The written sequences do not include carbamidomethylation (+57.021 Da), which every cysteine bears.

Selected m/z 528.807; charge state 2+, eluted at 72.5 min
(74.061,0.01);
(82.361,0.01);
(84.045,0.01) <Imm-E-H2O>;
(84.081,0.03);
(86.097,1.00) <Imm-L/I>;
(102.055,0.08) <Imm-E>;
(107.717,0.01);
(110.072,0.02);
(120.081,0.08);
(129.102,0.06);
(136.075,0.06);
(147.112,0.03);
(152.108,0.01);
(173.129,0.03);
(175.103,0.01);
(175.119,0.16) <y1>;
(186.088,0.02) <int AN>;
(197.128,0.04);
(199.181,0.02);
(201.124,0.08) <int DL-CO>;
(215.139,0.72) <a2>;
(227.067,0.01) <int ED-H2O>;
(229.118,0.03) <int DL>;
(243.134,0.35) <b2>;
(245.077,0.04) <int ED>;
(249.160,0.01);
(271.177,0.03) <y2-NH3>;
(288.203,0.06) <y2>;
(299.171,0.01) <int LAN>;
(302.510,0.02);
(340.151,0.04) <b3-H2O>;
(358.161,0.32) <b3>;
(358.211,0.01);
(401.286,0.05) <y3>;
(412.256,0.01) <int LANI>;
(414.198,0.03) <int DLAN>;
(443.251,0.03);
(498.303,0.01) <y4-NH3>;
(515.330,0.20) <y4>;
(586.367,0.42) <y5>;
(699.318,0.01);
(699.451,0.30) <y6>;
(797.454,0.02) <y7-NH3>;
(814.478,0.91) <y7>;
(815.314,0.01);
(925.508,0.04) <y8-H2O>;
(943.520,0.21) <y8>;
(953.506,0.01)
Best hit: LEDLANILR (almost certain, 99%)
Formula: C46H81N13O15
Calculated monoisotopic mass: 1055.5975 Da
Explained intensity: 91%
Residues the ladder does not order: none

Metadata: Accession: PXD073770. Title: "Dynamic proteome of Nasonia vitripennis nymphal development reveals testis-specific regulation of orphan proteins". The sample is from Nasonia vitripennis. Digestion: trypsin. The data come from Q Exactive HF.